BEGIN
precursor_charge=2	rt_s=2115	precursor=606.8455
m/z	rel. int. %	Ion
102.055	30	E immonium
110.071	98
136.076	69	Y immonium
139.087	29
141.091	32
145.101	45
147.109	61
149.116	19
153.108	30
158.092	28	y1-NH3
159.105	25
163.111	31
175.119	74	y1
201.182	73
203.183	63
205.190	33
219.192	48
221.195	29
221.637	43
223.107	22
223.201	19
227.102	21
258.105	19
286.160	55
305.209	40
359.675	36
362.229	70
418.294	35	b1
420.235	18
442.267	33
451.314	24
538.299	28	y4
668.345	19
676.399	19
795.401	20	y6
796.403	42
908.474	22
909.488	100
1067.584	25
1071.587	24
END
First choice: [iTRAQ8plex]-IQEISYR
Probability: 0.75
Other possibilities: [iTRAQ8plex]-LEQLYSR, 0.15
Another sequence also explains some of the peaks.
Precursor neutral mass: 1211.676 Da

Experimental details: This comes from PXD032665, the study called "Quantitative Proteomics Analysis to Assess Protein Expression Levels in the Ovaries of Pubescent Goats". Sample source (organism): Capra hircus. Sample conditions: strain: Anhui white goat; material: ovary; itraq mix: prepubertal and pubertal ovaries. enzyme=trypsin. Instrument = Q Exactive HF.